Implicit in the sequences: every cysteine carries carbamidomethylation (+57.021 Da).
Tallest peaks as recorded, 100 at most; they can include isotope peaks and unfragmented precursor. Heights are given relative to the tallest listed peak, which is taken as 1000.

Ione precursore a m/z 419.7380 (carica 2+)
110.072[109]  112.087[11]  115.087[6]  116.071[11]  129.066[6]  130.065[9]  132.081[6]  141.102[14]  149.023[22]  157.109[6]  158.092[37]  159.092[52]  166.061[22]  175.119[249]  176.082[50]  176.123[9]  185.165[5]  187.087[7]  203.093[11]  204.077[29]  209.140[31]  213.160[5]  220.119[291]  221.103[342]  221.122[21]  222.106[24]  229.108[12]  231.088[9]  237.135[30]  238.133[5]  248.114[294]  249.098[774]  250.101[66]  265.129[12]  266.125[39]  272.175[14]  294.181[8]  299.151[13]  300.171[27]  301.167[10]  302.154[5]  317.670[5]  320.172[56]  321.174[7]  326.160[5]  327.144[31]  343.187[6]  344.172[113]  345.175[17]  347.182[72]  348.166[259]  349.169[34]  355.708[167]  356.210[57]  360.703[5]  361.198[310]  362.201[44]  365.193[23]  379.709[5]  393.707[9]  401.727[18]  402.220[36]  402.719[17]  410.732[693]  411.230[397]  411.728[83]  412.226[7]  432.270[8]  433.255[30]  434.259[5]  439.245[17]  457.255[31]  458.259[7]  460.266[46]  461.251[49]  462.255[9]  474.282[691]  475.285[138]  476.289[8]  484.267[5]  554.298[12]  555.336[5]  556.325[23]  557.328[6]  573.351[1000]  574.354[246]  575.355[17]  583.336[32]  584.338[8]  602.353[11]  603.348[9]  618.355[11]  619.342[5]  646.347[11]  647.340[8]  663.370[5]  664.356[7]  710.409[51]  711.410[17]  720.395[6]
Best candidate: QHVLWR, firm, 99%
Elemental formula: C39H59N13O8; Calculated monoisotopic mass: 837.4610 Da; From protein: Platelet-activating factor acetylhydrolase IB subunit alpha1 (PAFAH1B3, Q15102); Protein's organism: Homo sapiens; Measured neutral mass: 837.461 Da; Residues whose order the peaks leave open: none
Marked peaks:
H immonium	110.072
R-NH3 immonium	112.087
y(1)-H2O	157.109
y(1)-NH3	158.092
W immonium	159.092
y(1)	175.119
y(1) M+1	176.123
int(VL-CO)	185.165
int(HV-CO)	209.140
int(VL)	213.160
int(HV)	237.135
a(2)	238.133
b(2)-H2O	248.114
b(2)-NH3	249.098
b(2)-NH3 M+1	250.101
b(2)	266.125
int(LW-CO)	272.175
int(LW)	300.171
y(2)-H2O	343.187
y(2)-NH3	344.172
y(2)-NH3 M+1	345.175
b(3)-H2O	347.182
b(3)-NH3	348.166
b(3)-NH3 M+1	349.169
y(5)++	355.708
y(5)++ M+1	356.210
y(2)	361.198
y(2) M+1	362.201
b(3)	365.193
precursor-H2O++	410.732
precursor-H2O++ M+1	411.230
precursor-H2O++ M+2	411.728
precursor-H2O++ M+3	412.226
y(3)-NH3	457.255
y(3)-NH3 M+1	458.259
b(4)-H2O	460.266
b(4)-NH3	461.251
b(4)-NH3 M+1	462.255
y(3)	474.282
y(3) M+1	475.285
y(3) M+2	476.289
y(4)-NH3	556.325
y(4)-NH3 M+1	557.328
y(4)	573.351
y(4) M+1	574.354
y(4) M+2	575.355
b(5)-H2O	646.347
b(5)	664.356
y(5)	710.409
y(5) M+1	711.410

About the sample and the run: Sample species: Homo sapiens. Fragmentation type: HCD.